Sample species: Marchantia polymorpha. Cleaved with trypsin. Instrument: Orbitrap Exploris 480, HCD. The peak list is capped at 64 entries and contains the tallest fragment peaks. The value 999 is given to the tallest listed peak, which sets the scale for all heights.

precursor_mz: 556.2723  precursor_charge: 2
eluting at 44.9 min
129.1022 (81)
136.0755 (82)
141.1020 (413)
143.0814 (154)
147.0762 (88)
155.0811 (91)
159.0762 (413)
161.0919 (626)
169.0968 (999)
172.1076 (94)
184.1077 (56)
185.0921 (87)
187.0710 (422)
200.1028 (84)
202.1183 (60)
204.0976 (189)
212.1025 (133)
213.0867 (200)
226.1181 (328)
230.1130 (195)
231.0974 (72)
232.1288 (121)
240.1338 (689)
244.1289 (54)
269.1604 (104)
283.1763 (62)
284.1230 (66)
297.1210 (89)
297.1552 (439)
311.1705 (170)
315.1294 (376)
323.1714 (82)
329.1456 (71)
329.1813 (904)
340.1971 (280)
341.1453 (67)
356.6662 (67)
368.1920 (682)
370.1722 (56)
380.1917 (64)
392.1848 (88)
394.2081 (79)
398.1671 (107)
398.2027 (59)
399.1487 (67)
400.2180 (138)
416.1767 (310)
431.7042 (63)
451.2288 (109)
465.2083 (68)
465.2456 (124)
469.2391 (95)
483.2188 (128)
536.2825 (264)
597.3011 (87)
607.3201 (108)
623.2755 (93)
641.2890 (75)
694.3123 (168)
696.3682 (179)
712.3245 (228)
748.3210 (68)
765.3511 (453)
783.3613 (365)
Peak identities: 141.1020 internal-AP-CO; 143.0814 y2-H2O; 155.0811 internal-PG; 159.0762 a2; 161.0919 y2; 169.0968 internal-AP; 172.1076 internal-AQ-CO; 187.0710 b2; 200.1028 internal-AQ; 202.1183 internal-QT-CO; 212.1025 internal-QT-H2O; 226.1181 internal-PGA; 230.1130 internal-QT; 232.1288 y3; 240.1338 internal-AAP; 297.1210 b3-H2O; 297.1552 internal-PGAA; 311.1705 y4-H2O; 315.1294 b3; 329.1813 y4; 368.1920 internal-PGAAA; 398.1671 b4-H2O; 398.2027 internal-AQTP; 399.1487 b4-NH3; 400.2180 y5; 416.1767 b4; 465.2456 internal-PGAAAP; 623.2755 b7-H2O; 641.2890 b7; 694.3123 b8-H2O; 696.3682 y9; 712.3245 b8; 765.3511 b9-H2O; 783.3613 b9
Best match: DAQTPGAAAPAAA - 99%
Modifications: none | Chemical formula: C46H74N14O18 | Calculated monoisotopic mass: 1110.5306 Da | Precursor mass error: -0.5 ppm | Matched intensity: 77% | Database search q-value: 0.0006 | Specificity: one end was not made by the enzyme